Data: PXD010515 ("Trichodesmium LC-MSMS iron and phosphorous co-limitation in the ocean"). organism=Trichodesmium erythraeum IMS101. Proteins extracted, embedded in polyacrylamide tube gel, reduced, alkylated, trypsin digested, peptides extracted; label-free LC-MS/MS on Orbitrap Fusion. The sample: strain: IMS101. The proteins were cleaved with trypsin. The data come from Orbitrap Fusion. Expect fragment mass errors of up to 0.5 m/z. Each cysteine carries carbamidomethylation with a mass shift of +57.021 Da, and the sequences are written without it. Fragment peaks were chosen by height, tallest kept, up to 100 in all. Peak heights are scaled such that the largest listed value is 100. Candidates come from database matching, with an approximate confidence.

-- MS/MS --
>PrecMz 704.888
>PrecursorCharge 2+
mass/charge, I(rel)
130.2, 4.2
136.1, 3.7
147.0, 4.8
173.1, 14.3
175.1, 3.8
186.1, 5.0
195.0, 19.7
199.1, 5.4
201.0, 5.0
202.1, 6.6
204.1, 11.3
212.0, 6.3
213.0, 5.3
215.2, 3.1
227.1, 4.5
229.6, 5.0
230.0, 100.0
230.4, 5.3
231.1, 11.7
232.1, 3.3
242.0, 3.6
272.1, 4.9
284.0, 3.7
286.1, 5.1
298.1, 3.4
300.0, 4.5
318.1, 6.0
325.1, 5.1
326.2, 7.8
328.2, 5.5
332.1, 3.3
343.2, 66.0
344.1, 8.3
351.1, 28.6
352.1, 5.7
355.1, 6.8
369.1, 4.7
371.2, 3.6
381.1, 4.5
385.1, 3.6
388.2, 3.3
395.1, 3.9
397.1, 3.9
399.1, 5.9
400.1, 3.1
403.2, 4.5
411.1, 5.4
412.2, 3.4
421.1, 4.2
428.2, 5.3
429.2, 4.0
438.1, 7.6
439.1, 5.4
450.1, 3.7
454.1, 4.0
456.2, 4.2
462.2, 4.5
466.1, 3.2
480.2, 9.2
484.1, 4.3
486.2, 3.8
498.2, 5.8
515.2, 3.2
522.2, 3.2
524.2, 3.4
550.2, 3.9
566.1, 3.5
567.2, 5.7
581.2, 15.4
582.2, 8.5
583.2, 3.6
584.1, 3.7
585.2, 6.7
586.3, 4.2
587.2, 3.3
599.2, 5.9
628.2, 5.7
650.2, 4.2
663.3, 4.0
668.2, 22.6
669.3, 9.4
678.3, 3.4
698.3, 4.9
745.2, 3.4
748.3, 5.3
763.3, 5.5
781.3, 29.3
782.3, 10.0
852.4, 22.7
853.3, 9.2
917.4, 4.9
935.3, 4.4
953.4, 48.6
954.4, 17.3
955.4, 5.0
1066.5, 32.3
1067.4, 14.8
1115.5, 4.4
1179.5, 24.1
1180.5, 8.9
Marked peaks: 147.0 [y1 +K], 204.1 [y2 +G], 351.1 [y3 +F], 480.2 [y4 +E], 581.2 [y5 +T], 668.2 [y6 +S], 781.3 [y7 +L], 852.4 [y8 +A], 953.4 [y9 +T], 1066.5 [y10 +I], 1179.5 [y11 +L], 230.0 [b2 +TQ], 343.2 [b3 +L], 456.2 [b4 +I], 628.2 [b6 +TA], 186.1 [y2-H2O], 462.2 [y4-H2O], 650.2 [y6-H2O], 212.0 [b2-H2O], 325.1 [b3-H2O], 326.2 [b3-NH3], 438.1 [b4-H2O], 202.1 [a2], 428.2 [a4], 352.1 [y3 13C], 669.3 [y6 13C], 782.3 [y7 13C], 853.3 [y8 13C], 954.4 [y9 13C], 1067.4 [y10 13C], 1180.5 [y11 13C]
Best candidate: TQLITALSTEFGK
Match confidence: 99%
Modified residues: none | Chemical formula: C63H105N15O21 | Calculated monoisotopic mass: 1407.7609 Da | Cleavages seen: 11 of 12 | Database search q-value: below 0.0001 | Measured neutral mass: 1407.761 Da